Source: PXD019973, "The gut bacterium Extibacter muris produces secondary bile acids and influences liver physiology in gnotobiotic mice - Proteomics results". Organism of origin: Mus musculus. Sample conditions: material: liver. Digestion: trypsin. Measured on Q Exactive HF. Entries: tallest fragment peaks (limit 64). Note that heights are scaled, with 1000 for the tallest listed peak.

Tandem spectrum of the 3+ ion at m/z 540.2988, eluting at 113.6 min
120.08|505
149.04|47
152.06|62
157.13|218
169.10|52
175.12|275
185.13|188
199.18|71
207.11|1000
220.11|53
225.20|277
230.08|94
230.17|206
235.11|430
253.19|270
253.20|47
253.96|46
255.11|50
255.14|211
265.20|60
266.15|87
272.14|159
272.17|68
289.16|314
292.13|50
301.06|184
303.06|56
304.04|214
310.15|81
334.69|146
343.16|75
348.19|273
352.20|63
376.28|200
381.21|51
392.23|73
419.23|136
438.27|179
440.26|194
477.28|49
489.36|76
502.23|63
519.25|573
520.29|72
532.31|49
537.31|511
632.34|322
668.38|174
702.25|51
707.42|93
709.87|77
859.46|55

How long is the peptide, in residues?
It has 14 residues.

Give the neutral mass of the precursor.
First m/z − 1.00728, then × 3: 1617.875 Da.

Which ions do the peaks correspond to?
175.12 [y1]; 289.16 [y2]; 519.25 [y4]; 632.34 [y5]; 859.46 [y7]; 235.11 [b2]; 348.19 [b3]; 419.23 [b4]; 532.31 [b5]; 272.14 [y2-NH3]; 502.23 [y4-NH3]; 207.11 [a2]; 157.13 [internal IA-CO]; 185.13 [internal IA]; 230.08 [internal DN]; 343.16 [internal LDN]; 120.08 [imm F]

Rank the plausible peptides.
1. SFIAILDNLLTENR	very strong, 99%

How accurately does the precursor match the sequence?
Referenced to the computed m/z of 540.2982, the error is +1.2 ppm.

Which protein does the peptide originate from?
Cytochrome P450 2D9 (Cyp2d9, P11714), residues 249 to 262.

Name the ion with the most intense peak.
m/z 207.11 is labelled a2, which refers to the first 2 residues (SF), charge 1+, minus CO.